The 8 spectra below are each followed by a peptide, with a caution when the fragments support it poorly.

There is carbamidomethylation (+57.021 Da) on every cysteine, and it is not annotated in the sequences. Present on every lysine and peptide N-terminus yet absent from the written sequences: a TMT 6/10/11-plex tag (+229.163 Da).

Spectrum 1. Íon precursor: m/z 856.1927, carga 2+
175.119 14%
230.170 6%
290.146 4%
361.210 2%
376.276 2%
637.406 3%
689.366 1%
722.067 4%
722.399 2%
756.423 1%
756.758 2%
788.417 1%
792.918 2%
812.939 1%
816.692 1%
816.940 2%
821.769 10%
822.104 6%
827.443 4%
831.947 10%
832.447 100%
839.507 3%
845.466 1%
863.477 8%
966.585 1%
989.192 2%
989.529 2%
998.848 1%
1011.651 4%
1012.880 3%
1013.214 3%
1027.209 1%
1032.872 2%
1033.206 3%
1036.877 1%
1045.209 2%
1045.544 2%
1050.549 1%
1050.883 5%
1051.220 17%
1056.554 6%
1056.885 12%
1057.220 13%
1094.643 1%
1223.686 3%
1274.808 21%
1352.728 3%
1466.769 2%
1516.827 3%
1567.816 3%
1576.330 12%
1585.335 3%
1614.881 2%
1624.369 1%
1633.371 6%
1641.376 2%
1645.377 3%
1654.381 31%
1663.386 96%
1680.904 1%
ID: unknown

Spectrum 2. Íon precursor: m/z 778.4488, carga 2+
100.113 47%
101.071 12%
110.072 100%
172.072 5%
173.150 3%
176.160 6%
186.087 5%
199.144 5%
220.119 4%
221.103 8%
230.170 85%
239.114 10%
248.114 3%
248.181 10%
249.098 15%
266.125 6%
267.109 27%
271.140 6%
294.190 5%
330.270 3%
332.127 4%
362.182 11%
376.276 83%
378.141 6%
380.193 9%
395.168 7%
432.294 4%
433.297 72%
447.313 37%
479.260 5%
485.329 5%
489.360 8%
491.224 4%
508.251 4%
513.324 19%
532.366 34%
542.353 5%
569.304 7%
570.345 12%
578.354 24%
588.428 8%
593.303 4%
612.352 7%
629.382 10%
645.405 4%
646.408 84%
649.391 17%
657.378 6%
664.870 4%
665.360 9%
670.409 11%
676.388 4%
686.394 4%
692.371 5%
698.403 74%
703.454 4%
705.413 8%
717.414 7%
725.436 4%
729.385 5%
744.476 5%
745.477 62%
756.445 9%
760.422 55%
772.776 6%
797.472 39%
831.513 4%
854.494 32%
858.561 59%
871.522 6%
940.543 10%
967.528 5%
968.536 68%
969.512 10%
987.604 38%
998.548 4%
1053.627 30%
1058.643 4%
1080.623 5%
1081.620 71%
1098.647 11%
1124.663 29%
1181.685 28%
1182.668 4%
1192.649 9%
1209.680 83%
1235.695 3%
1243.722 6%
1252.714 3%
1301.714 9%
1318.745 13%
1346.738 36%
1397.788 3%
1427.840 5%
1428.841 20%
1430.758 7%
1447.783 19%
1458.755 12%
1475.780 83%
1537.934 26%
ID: not identified

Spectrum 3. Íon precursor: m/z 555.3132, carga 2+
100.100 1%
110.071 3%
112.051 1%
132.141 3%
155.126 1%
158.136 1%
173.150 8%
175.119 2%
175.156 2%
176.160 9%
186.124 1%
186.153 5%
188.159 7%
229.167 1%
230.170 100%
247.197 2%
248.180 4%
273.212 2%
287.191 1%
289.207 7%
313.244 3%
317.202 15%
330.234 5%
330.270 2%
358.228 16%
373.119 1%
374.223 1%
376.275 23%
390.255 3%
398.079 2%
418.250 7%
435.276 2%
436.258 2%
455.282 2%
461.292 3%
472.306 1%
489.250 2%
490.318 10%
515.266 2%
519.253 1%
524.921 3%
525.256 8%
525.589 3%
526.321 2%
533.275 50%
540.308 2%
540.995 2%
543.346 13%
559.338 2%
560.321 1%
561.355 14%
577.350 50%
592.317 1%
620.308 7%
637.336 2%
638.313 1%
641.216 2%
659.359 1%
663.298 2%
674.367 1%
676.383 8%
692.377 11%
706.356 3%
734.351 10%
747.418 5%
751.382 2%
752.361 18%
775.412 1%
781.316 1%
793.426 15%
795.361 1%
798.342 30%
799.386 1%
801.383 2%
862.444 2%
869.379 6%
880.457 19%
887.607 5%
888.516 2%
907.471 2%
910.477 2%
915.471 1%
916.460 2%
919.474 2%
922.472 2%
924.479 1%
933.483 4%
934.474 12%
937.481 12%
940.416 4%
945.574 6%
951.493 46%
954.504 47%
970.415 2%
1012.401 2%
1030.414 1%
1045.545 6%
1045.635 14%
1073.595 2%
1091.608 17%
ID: no reliable match

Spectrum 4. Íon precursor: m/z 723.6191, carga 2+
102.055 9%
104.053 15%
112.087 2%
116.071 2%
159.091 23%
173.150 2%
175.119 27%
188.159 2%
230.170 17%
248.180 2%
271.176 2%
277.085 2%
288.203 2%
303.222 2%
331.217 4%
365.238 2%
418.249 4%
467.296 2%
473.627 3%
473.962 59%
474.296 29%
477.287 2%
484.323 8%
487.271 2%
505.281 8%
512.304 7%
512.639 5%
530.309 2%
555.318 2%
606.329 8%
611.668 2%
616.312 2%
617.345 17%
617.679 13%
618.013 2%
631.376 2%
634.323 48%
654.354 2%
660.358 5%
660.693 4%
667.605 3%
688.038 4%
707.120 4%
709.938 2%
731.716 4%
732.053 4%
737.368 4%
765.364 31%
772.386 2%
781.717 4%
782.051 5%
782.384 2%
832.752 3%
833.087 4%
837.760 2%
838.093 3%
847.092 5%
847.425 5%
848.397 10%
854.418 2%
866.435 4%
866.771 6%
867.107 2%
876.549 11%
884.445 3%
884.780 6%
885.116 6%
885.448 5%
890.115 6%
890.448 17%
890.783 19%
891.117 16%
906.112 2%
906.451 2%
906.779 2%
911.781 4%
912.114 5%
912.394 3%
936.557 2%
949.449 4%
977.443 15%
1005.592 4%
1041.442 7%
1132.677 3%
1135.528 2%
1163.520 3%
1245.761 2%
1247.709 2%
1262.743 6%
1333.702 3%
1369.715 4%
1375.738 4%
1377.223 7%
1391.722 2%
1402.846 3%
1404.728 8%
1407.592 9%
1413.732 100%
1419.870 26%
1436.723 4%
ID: not identified

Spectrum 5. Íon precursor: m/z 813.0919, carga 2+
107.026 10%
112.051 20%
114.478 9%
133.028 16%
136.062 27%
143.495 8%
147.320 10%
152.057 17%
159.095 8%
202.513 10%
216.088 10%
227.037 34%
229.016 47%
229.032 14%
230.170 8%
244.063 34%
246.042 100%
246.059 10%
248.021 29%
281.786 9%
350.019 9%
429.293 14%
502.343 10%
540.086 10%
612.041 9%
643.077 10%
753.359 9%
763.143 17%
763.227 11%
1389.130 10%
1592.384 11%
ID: not identified

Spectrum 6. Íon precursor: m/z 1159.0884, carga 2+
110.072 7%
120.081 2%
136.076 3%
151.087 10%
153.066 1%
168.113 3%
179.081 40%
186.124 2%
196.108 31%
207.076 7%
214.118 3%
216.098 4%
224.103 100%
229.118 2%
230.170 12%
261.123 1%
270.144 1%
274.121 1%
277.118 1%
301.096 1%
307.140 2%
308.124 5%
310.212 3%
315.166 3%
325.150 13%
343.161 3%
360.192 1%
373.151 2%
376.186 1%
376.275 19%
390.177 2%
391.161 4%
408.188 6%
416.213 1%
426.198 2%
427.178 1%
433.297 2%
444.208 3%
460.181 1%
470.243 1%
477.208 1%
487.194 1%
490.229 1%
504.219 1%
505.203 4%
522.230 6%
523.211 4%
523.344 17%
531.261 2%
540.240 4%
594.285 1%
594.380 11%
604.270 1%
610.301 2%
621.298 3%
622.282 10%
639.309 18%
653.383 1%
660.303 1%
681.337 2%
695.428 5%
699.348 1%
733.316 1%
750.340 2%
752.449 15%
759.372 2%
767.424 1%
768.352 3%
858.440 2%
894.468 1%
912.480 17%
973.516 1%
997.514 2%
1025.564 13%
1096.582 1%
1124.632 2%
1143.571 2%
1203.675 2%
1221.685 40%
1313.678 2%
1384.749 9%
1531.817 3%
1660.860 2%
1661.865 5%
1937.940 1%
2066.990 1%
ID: none found

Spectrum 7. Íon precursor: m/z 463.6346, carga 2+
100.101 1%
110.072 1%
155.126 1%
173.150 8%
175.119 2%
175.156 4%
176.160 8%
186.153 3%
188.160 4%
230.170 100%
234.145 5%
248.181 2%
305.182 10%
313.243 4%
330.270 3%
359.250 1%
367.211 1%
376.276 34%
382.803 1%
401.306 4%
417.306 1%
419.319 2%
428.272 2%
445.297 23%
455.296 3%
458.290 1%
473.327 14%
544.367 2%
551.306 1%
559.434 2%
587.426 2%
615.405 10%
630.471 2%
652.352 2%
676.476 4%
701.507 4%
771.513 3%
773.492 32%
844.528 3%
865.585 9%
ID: no confident match

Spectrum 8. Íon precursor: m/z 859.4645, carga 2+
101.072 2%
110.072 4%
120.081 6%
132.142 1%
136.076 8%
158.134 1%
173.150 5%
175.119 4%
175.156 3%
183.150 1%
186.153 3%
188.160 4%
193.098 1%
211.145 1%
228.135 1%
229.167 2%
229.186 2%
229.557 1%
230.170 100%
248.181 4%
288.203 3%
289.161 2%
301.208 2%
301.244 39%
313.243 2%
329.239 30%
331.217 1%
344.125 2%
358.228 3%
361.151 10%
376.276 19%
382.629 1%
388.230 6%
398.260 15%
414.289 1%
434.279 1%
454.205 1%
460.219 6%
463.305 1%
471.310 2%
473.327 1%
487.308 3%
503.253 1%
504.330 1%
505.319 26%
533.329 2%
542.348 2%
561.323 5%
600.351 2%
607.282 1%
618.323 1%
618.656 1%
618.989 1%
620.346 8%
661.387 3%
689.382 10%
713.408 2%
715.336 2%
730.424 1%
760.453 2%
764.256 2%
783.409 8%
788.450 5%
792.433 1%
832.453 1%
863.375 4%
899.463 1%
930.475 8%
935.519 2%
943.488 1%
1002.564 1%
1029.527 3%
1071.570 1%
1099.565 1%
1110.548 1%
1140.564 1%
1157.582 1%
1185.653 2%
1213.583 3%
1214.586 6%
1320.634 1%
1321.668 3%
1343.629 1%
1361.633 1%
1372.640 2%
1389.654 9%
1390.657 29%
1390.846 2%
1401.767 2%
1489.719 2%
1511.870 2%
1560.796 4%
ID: unassigned

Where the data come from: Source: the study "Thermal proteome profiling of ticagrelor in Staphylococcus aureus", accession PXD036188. This sample is of Staphylococcus aureus origin. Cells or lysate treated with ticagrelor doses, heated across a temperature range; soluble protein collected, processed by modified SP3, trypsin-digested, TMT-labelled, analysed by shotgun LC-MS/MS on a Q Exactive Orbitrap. Peptides were produced with trypsin as the protease. Which instrument? Q Exactive.